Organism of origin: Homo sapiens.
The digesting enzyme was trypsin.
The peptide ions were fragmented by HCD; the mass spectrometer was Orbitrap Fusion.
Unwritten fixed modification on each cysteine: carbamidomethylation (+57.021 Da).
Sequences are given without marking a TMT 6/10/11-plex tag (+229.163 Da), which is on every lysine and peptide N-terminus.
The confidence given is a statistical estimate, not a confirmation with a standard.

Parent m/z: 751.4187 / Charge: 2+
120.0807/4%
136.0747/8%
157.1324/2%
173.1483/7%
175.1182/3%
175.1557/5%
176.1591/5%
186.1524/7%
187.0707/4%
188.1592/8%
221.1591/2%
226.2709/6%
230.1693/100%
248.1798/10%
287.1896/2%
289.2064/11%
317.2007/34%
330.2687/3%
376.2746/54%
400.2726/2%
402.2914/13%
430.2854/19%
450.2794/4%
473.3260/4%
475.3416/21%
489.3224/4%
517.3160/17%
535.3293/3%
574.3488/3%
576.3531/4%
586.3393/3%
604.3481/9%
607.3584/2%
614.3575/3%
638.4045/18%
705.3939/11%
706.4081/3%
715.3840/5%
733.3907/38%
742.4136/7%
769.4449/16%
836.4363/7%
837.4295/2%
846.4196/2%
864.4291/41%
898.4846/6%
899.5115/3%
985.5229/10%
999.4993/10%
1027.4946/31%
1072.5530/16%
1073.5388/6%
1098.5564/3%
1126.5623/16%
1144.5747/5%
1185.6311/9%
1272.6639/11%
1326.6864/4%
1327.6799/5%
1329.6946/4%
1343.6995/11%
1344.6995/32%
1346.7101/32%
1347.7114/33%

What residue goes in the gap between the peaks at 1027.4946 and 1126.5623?
A residue mass of 99.0684, that of valine (V), matches the observed gap of 99.0677.

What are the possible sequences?
* SLSSEMYVK (0.99)

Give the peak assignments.
376.2746 is y1, 475.3416 is y2, 638.4045 is y3, 769.4449 is y4, 898.4846 is y5, 985.5229 is y6, 1072.5530 is y7, 1185.6311 is y8, 317.2007 is b1, 430.2854 is b2, 517.3160 is b3, 604.3481 is b4, 733.3907 is b5, 864.4291 is b6, 1027.4946 is b7, 1126.5623 is b8, 586.3393 is b4-H2O, 715.3840 is b5-H2O, 846.4196 is b6-H2O, 289.2064 is a1, 402.2914 is a2, 489.3224 is a3, 576.3531 is a4, 705.3939 is a5, 836.4363 is a6, 999.4993 is a7, 742.4136 is p-H2O++, 136.0747 is imm. Y, 230.1693 is cleaved tag

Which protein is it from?
Coagulation factor V (F5, P12259), residues 2143 to 2151.

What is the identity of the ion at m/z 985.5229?
The signal at m/z 985.5229 corresponds to y6, namely the last 6 residues (SEMYVK), charge 1+.

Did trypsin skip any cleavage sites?
Missed cleavages: none.